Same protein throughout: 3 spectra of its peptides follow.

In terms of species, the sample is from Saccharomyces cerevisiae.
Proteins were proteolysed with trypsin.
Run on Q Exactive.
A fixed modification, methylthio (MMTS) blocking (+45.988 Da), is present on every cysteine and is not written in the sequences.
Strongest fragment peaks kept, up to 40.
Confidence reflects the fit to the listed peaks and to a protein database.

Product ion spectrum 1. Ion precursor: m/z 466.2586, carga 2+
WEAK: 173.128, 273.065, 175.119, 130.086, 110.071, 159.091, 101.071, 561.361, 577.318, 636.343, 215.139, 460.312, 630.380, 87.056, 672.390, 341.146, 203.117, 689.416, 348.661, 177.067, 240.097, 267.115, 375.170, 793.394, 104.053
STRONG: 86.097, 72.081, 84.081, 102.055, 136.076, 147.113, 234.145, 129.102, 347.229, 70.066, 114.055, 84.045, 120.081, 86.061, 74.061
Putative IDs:
* [Acetyl]-AEQTLLSK (99%)
What each peak is:
- 86.097: imm L/I
- 84.081: imm K-NH3
- 102.055: imm E
- 147.113: y1
- 234.145: y2
- 129.102: y1-H2O
- 347.229: y3
- 114.055: b1
- 84.045: imm E-H2O
- 86.061: a1
- 74.061: imm T
- 130.086: y1-NH3
- 101.071: imm Q
- 561.361: y5
- 460.312: y4
- 672.390: y6-NH3
- 689.416: y6

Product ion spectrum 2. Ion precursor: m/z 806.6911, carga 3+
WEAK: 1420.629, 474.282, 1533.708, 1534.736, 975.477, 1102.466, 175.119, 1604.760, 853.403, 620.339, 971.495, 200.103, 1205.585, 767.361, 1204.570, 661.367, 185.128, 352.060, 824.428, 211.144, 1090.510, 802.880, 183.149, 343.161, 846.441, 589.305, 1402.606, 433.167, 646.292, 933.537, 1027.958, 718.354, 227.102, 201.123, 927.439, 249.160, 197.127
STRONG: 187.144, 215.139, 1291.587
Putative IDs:
* TLCSDFTALESNDEKEDWLR (99%)
What each peak is:
- 187.144: a2
- 215.139: b2
- 1291.587: y10
- 1420.629: y11
- 474.282: y3
- 1533.708: y12
- 975.477: y7
- 1102.466: y18^2+
- 175.119: y1
- 1604.760: y13
- 853.403: y14^2+
- 767.361: y12^2+
- 1204.570: y9
- 185.128: AL internal
- 352.060: CSD internal
- 1090.510: y8
- 802.880: y13^2+
- 846.441: y6
- 589.305: y4
- 1402.606: y11-H2O
- 646.292: y10^2+
- 1027.958: y17^2+
- 718.354: y5
- 197.127: b2-H2O

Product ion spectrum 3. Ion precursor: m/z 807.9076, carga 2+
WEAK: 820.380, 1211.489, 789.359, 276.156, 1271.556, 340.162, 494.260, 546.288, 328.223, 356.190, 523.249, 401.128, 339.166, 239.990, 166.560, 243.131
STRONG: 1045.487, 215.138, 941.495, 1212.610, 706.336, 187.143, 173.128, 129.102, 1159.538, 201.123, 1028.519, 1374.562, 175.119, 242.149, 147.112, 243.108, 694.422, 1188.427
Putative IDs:
* TLIQNPQNPDFAEK (99%)
What each peak is:
- 1045.487: y9
- 215.138: b2
- 706.336: y6
- 187.143: a2
- 129.102: y1-H2O
- 1159.538: y10
- 242.149: IQ internal
- 147.112: y1
- 243.108: QN internal
- 820.380: y7
- 276.156: y2
- 340.162: QNP internal
- 494.260: y4
- 328.223: b3
- 356.190: IQN internal
- 523.249: y9^2+

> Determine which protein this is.
THO complex subunit 2 (THO2, P53552).